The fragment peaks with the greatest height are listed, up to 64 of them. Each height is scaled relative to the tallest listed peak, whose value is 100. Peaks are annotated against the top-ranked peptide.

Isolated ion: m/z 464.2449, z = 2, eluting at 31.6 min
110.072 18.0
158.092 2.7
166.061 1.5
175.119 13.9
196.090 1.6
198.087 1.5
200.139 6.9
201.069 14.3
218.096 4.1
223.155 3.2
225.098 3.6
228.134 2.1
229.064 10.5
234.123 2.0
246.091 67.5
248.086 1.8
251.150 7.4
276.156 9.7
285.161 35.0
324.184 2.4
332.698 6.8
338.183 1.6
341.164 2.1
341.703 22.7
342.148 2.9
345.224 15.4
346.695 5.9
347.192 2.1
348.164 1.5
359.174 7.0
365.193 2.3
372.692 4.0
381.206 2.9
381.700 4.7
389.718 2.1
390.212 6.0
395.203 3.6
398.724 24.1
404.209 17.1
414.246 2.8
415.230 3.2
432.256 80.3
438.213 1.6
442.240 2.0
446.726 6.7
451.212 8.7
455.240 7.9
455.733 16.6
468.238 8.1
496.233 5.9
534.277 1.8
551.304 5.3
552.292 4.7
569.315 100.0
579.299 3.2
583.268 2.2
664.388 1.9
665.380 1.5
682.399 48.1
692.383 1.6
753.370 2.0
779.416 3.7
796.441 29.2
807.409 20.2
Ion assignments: y1 175.119, y3 345.224, y4 432.256, y5 569.315, y5++ 285.161, y6 682.399, y6++ 341.703, y7 796.441, y7++ 398.724, b2 246.091, b3 359.174, b4 496.233, b5 583.268, b7 753.370, y1-NH3 158.092, y4-H2O 414.246, y4-NH3 415.230, y5-H2O 551.304, y5-NH3 552.292, y5-H2O++ 276.156, y6-H2O 664.388, y6-H2O++ 332.698, y7-NH3 779.416, y7-H2O++ 389.718, y7-NH3++ 390.212, b2-NH3 229.064, b3-H2O 341.164, b3-NH3 342.148, a2 218.096, a4 468.238, p-H2O++ 455.240, p-NH3++ 455.733, int NL-CO 200.139, int LH-CO 223.155, int HS 225.098, int NL 228.134, int LH 251.150, int LHS 338.183, int NLH 365.193, int LHSG 395.203, immonium H 110.072
Hits:
1) MNLHSGLR (99%)
Mods: none; Chemical formula: C38H66N14O11S; Calculated mass: 926.4756 Da

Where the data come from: This one is from Homo sapiens. The method of fragmentation was HCD.